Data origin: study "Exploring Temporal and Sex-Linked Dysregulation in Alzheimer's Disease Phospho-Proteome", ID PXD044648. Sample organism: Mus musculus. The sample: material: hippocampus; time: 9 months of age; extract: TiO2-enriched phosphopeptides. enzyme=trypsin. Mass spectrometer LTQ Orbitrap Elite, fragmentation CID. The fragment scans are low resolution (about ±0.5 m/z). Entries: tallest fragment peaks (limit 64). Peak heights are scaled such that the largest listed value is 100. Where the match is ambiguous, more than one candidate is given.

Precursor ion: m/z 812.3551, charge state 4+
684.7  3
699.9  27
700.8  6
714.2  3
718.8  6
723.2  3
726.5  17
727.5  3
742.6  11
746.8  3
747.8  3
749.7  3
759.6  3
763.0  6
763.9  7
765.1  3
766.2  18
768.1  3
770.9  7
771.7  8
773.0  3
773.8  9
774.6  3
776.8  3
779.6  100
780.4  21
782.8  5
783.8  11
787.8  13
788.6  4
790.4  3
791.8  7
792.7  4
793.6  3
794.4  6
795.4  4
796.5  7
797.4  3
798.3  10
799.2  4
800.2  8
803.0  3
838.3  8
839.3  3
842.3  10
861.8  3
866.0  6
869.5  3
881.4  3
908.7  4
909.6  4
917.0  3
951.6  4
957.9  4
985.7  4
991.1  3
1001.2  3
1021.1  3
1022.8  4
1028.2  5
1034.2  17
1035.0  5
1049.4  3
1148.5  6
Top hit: KKSEPSS[Phospho]PDHGSS[Phospho]AIEQDLAALDAEM[Oxidation]TQK
Reliability: 25%
Next best: KKSEPSS[Phospho]PDHGS[Phospho]SAIEQDLAALDAEM[Oxidation]TQK 20%; KKS[Phospho]EPSS[Phospho]PDHGSSAIEQDLAALDAEM[Oxidation]TQK 10%; KKSEPS[Phospho]S[Phospho]PDHGSSAIEQDLAALDAEM[Oxidation]TQK 10%
Precursor neutral mass: 3245.391 Da
Fragment annotation, taking the likeliest candidate: 723.2: y6; 838.3: y7; 766.2: b21 3+; 842.3: b23 3+; 726.5: b7-H3PO4; 742.6: b20 3+ or b13 2+; 1034.2: b28 3+ or y28-H2O 3+; 727.5: b7-H3PO4 M+1; 839.3: y7 M+1